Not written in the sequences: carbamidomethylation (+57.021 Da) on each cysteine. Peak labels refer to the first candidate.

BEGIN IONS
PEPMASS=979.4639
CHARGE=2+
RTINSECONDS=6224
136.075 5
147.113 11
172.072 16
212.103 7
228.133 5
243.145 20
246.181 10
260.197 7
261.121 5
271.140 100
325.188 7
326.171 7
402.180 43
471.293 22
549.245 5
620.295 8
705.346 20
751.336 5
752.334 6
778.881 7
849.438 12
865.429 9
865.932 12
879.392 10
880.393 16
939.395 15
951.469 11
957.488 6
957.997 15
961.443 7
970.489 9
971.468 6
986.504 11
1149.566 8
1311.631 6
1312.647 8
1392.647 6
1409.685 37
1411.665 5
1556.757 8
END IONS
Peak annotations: 147.113 [y(1) +K]; 260.197 [y(2) +L]; 471.293 [y(4) +PN]; 986.504 [y(8)]; 1149.566 [y(9) +Y]; 1409.685 [y(11) +PY]; 705.346 [y(11)++]; 1556.757 [y(12) +F]; 778.881 [y(12)++]; 172.072 [b(2) +(+43.01)-GA]; 271.140 [b(3) +V]; 402.180 [b(4) +M]; 549.245 [b(5) +F]; 1392.647 [y(11)-NH3]; 243.145 [a(3)]; 212.103 [internal-PN]; 228.133 [internal-NL]; 261.121 [internal-PY]; 325.188 [internal-PNL]; 136.075 [imm. Y]
Candidates:
1. (+43.01)-GAVMFPYYHSYQPNLK (confidence 90%)
PTMs: carbamylation on the N-terminus; Molecular formula: C92H128N22O24S; Mass error: -3.1 ppm; Matched intensity: 66%; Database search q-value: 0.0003; Protein: Peptidase metallopeptidase domain-containing protein (NEMVEDRAFT_v1g164094, A7RY78); Position in protein: 228-243; Neutral mass: 1956.913 Da

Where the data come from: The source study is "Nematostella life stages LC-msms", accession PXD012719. Species: Nematostella vectensis. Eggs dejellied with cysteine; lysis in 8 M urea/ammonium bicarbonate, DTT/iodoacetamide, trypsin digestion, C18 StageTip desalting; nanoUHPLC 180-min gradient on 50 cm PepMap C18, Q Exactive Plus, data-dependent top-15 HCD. enzyme=trypsin. Fragmentation: HCD.